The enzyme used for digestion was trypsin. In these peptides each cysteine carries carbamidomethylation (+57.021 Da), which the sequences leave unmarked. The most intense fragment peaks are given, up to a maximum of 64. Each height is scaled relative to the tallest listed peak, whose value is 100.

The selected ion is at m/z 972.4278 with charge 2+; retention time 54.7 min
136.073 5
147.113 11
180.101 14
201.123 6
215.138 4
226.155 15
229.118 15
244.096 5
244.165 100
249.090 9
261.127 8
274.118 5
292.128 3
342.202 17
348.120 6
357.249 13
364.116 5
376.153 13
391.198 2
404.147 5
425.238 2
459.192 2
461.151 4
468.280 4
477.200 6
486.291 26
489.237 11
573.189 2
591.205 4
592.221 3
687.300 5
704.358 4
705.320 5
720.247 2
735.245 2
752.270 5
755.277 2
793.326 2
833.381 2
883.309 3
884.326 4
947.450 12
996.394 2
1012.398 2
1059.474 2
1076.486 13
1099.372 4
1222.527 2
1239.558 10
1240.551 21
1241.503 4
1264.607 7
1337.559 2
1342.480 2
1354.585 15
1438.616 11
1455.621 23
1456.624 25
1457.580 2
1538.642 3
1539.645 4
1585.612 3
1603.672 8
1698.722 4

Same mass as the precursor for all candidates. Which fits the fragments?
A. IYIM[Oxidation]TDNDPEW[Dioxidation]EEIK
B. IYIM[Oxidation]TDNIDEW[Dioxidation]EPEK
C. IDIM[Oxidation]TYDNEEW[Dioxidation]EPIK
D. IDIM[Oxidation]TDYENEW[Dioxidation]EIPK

Answer: D (IDIM[Oxidation]TDYENEW[Dioxidation]EIPK). In terms of matched b and y ions, the counts are 1 for A, 1 for B, 10 for C and 14 for D.

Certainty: good
Fragment ions: immonium Y 136.073, y1 147.113, a2 201.123, y2-H2O 226.155, b2 229.118, y2 244.165, M[Oxidation]T internal 249.090, IM[Oxidation] internal 261.127, b3 342.202, EW[Dioxidation] internal 348.120, y3 357.249, M[Oxidation]TD internal 364.116, DIM[Oxidation] internal 376.153, b4-CH4SO 425.238, y4-H2O 468.280, DIM[Oxidation]T internal 477.200, y4 486.291, b4 489.237, ENEW[Dioxidation] internal 591.205, b6-H2O 687.300, y5 704.358, b6 705.320, y12-NH3++ 793.326, y7 947.450, y8-NH3 1059.474, y8 1076.486, y9-NH3 1222.527, y9 1239.558, y10-NH3 1337.559, y10 1354.585, y11-NH3 1438.616, y11 1455.621, y11 M+1 1456.624, y13-NH3 1698.722